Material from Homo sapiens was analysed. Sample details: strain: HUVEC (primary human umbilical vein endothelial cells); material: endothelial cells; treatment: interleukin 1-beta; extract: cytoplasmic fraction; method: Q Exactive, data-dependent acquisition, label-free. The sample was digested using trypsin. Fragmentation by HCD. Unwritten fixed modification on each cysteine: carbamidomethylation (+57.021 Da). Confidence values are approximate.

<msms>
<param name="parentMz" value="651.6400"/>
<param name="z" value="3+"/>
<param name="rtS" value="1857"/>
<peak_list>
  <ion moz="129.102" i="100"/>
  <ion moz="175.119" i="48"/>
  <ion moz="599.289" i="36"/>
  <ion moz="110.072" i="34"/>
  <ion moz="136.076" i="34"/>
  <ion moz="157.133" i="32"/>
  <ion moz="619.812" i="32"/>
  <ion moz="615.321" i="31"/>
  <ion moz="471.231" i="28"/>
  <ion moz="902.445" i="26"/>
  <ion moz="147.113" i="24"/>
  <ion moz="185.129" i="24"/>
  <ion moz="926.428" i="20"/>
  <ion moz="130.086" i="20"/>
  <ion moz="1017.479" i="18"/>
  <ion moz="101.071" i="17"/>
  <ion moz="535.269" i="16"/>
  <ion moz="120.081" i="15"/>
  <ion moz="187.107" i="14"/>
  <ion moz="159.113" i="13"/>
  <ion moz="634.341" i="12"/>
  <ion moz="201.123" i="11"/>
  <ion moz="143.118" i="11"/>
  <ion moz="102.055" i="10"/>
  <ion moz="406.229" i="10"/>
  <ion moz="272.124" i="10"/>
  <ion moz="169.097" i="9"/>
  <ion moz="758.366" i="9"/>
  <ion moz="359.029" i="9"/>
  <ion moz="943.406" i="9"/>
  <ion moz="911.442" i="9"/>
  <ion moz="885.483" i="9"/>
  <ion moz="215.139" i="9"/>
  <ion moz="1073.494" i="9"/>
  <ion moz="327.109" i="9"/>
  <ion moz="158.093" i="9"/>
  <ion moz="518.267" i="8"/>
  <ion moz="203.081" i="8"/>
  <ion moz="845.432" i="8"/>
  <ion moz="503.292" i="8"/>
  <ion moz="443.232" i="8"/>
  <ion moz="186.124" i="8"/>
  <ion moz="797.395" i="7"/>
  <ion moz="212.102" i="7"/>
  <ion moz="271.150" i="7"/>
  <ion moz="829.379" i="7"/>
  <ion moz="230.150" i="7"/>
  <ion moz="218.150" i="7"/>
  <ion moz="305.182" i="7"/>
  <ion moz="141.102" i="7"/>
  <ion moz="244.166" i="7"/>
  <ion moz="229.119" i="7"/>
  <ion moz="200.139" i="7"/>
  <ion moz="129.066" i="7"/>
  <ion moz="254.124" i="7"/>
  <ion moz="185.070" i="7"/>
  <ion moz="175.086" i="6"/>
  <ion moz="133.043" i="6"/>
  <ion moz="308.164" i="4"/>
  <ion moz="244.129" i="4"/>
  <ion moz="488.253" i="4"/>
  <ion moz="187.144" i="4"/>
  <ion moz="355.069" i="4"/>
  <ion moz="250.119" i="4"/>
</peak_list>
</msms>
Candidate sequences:
* [+43.0058]-N[+0.9840]RAEQWNVNYVETSAK | 0.55
* [+43.0058]-NRAEQWN[+0.9840]VNYVETSAK | 0.30
* [+43.0058]-NRAEQ[+0.9840]WNVNYVETSAK | 0.15
The peaks do not settle the modification site.
Protein: Ras-related protein Ral-A (RALA, P11233); Residues: 144-159; Protein's organism: Homo sapiens; Observed mass: 1951.898 Da
Ions assigned for the leading candidate: 147.113 -> y1; 218.150 -> y2; 305.182 -> y3; 406.229 -> y4; 535.269 -> y5; 634.341 -> y6; 797.395 -> y7; 911.442 -> y8; 943.406 -> b7; 129.102 -> y1-H2O; 130.086 -> y1-NH3; 200.139 -> y2-H2O; 201.123 -> y2-NH3; 101.071 -> imm Q; 102.055 -> imm E; 136.076 -> imm Y